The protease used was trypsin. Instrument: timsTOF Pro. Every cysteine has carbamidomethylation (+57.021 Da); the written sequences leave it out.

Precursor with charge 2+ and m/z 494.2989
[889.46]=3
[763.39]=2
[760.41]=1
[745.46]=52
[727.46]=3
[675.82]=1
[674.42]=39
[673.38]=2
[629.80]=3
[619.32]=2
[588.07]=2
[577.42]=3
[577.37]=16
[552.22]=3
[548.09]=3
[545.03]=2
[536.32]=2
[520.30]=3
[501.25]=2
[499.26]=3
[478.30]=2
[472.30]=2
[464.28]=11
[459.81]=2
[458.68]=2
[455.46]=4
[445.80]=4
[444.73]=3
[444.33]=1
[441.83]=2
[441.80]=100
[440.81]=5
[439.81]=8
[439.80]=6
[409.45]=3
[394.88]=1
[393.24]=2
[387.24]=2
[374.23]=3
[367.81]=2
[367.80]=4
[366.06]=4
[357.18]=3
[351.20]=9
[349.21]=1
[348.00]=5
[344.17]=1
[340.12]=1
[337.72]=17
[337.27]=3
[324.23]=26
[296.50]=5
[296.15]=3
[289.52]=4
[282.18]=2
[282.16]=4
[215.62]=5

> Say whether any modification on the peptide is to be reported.
No modifications to list.

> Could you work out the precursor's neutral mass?
986.583 Da. Working: subtract the proton mass 1.00728 from the m/z, then multiply by 2.

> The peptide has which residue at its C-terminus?
That is lysine (K).

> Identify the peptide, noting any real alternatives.
ELAPLLFGK
Probability: 99%
Close rivals: none in contention

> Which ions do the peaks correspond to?
y3 351.20
y4 464.28
y5 577.37
y6 674.42
y6^2 337.72
y7 745.46
b3-18 296.15
int LAP 282.18
int PLL 324.23

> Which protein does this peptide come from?
CydB, cytochrome d ubiquinol oxidase, subunit II (cydB, F8WJS6), residues 293 to 301.

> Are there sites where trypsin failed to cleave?
The peptide contains none.